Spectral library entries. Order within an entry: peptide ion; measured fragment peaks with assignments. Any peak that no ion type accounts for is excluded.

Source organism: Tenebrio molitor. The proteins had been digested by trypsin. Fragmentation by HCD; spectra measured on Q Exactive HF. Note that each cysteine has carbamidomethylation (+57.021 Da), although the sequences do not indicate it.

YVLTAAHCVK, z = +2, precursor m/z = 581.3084
899.478 = 53 (y8+), 786.393 = 40 (y7+), 685.346 = 27 (y6+),
614.303 = 18 (y5+), 572.301 = 16 (parent-H2O++), 543.270 = 19 (y4+),
450.245 = 9 (y8++), 406.213 = 15 (y3+), 393.699 = 8 (y7++),
263.139 = 53 (b2+), 235.144 = 100 (a2+), 215.139 = 15 (int(LT)),
197.129 = 8 (int(LT-H2O)), 187.145 = 9 (int(LT-CO)), 173.093 = 8 (int(TA)),
147.113 = 38 (y1+), 136.076 = 83 (immonium Y), 130.086 = 38 (y1-NH3+),
129.102 = 43 (y1-H2O+), 110.072 = 12 (immonium H)
Confidence: near certain, 99%